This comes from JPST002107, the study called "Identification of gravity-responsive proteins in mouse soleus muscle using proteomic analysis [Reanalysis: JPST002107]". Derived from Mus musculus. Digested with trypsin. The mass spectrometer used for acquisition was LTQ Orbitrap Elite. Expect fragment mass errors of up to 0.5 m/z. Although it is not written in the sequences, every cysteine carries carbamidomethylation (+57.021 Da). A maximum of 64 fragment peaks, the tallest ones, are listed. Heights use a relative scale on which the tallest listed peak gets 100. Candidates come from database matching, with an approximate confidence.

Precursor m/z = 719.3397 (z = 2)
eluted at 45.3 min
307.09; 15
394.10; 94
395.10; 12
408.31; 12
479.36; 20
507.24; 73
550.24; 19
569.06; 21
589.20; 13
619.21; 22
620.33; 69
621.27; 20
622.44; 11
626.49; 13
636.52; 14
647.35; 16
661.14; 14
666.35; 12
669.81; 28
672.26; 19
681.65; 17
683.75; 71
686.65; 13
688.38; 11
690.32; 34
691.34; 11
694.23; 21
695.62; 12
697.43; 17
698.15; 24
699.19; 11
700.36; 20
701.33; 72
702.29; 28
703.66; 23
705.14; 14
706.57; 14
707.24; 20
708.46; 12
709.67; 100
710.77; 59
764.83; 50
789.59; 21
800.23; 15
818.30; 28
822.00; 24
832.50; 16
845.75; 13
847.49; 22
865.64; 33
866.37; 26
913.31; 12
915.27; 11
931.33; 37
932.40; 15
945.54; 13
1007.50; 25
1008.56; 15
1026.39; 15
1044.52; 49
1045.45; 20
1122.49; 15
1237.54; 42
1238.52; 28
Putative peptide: VTDDCQVLLSCK
Conf.: 0.99
Could also be: none found
Modified residues: only the fixed ones; Elemental formula: C58H100N16O22S2; Precursor mass error: +0.6 ppm; Intensity explained: 39%; Protein's organism: Mus musculus; Precursor neutral mass: 1436.665 Da; Order taken from the database: Q6-V7, C11-K12
Peak identities: y3 394.10, y4 507.24, y5 620.33, b9 1044.52, y10 1237.54, b8 931.33, y10 isotope 1238.52, y11++ 669.81, b7 818.30, y8 1007.50, y7 847.49, y5 isotope 621.27, b9 isotope 1045.45, b8 isotope 932.40, y9 1122.49, b7-H2O 800.23, b9-H2O 1026.39, y2 307.09, y8 isotope 1008.56, b8-H2O 913.31, y3 isotope 395.10